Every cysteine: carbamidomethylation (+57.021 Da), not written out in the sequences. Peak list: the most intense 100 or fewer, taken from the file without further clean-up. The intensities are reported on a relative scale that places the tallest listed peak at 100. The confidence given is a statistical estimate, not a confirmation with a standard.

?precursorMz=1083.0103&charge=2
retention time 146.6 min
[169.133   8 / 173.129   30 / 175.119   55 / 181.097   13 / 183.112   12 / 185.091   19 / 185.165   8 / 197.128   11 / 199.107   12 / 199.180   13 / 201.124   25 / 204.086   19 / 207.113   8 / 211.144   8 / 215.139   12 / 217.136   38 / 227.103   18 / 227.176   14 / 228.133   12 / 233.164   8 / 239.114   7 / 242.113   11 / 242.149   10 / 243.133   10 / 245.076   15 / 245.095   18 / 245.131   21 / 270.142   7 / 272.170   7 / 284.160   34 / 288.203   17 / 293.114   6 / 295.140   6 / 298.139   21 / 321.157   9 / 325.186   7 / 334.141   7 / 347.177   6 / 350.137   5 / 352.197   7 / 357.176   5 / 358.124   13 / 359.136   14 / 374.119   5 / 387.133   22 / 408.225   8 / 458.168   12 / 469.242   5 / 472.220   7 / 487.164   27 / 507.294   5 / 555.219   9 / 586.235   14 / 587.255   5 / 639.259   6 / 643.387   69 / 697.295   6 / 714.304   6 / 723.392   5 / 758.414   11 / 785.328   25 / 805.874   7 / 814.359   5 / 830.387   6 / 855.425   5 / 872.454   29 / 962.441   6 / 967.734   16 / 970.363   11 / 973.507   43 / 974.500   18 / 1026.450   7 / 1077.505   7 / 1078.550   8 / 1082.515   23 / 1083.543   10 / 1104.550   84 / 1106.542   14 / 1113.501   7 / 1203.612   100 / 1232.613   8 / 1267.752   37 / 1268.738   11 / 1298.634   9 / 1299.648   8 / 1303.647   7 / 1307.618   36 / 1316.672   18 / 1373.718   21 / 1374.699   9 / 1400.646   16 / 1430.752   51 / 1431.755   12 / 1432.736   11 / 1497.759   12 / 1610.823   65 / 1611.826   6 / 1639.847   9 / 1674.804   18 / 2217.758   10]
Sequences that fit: {"MLMDPM[+15.9949]GGIVMTNDGNAILR": "75%", "MLM[+15.9949]DPMGGIVMTNDGNAILR": "25%"}
Localization is not certain.
Source protein: T-complex protein 1 subunit gamma (A0A3Q0KEY1)
Organism: Schistosoma mansoni
Precursor neutral mass: 2164.006 Da
Marked peaks (first sequence): y1 (175.119), a2 (217.136), int(GGI) (228.133), b2 (245.131), y2 (288.203), int(PM[+15.9949]GG) (359.136), int(PM[+15.9949]GGI) (472.220), y6 (643.387), y7 (758.414), b8-64 (785.328), y8-17 (855.425), y8 (872.454), y9 (973.507), y10 (1104.550), y11 (1203.612), y13 (1373.718), y14 (1430.752), y14 M+1 (1431.755), y16-64 (1610.823), y16-64 M+1 (1611.826)

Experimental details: Sample: Schistosoma mansoni. Experimental condition: material: male posterior third (back end); time: adult, 45 days after mouse infection; sex: male. The digestion used trypsin.